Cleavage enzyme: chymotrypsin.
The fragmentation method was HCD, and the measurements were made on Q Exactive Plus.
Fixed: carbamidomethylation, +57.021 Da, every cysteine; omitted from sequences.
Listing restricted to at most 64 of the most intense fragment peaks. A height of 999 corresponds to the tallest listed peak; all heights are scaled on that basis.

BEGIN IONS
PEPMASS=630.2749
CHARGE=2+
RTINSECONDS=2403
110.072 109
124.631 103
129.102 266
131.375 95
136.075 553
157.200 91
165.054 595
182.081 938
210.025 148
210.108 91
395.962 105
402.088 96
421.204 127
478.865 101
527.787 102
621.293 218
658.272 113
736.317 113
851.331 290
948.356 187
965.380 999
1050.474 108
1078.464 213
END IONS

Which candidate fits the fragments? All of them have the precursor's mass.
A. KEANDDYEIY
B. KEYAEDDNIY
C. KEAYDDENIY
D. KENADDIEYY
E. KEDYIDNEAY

B = KEYAEDDNIY. b and y ion matches: 3 for A, 7 for B, 4 for C, 2 for D and 2 for E.

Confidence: high
Annotation: 182.081: y1 +Y, 421.204: b3 +KEY, 621.293: b5 +AE, 736.317: b6 +D, 851.331: b7 +D, 965.380: b8 +N, 1078.464: b9 +I, 948.356: b8-NH3, 1050.474: a9, 136.075: imm(Y)